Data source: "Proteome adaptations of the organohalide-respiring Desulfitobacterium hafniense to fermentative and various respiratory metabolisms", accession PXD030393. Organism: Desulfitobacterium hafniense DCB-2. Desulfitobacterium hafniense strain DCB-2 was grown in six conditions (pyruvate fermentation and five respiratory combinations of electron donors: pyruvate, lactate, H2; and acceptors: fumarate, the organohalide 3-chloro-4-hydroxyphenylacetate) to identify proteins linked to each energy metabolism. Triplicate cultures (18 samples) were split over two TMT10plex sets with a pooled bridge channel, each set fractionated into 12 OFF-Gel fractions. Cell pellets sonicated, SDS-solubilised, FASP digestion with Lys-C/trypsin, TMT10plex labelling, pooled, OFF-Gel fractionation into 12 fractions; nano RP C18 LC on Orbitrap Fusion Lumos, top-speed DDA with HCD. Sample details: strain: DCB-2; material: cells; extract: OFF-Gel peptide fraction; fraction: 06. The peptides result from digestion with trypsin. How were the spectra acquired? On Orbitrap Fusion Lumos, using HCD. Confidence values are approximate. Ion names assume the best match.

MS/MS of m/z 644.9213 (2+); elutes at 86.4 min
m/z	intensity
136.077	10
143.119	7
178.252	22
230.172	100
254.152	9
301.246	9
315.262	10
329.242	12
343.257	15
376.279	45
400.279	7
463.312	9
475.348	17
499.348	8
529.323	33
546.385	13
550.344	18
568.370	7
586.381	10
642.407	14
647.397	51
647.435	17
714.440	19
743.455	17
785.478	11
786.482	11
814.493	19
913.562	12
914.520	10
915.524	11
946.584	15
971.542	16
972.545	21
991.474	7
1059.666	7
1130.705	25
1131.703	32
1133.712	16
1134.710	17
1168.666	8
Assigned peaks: 230.172 cleaved tag | 315.262 a1 | 343.257 b1 | 376.279 y1 | 400.279 b2 | 475.348 y2 | 529.323 b3 | 546.385 y3 | 642.407 b4 | 647.435 y4 | 743.455 b5 | 814.493 b6 | 913.562 b7 | 946.584 y7
Top hit: [TMT6plex]-LGEITAVK[TMT6plex]
Estimated probability: 0.99
Mods: a TMT 6/10/11-plex tag on the N-terminus and a TMT 6/10/11-plex tag on K8; Formula: C53[13C]8H107N11[15N]2O16; Monoisotopic mass: 1287.8168 Da; Intensity explained: 47%; Bond coverage: 7 of 7; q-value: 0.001; From protein: Periplasmic binding protein (Dhaf_1544, B8FP69); Neutral mass: 1287.828 Da